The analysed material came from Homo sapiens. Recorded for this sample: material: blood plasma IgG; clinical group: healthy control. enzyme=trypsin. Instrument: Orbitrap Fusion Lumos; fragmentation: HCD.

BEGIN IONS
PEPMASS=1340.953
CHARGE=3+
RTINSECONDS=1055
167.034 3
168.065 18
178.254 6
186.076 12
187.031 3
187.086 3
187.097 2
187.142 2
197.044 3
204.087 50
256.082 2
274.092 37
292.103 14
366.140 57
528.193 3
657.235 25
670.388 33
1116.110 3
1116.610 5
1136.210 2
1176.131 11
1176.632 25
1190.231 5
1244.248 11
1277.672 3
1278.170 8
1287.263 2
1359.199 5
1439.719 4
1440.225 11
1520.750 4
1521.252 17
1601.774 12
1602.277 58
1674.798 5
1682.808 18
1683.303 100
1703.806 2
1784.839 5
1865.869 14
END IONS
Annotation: no assignments
Candidate: no reliable match
Observed mass: 4019.837 Da